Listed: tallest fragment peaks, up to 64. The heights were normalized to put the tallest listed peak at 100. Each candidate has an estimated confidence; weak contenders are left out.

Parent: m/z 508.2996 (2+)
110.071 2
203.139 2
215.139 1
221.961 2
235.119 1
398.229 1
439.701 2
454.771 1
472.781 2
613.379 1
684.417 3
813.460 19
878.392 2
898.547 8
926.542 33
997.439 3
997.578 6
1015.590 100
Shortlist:
1. REKKAAELA [moderate]
2. SKRLQAELA [very low]
3. EAKRKAELA [very low]
Fragment ions for the first candidate:
y2 203.139
b7-H2O 2+ 398.229
b8-H2O 2+ 454.771
b5 613.379
b6 684.417
b7 813.460
a8 898.547
b8 926.542
parent 1015.590

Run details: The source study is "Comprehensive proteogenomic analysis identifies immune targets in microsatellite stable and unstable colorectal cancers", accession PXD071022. Species sampled: Homo sapiens. Sample conditions: material: primary tumor tissue (large intestine); clinical group: colorectal adenocarcinoma; extract: HLA class I peptides (W6/32 immunoprecipitation). These peptides were analyzed without prior protease digestion. Spectra from Orbitrap Ascend.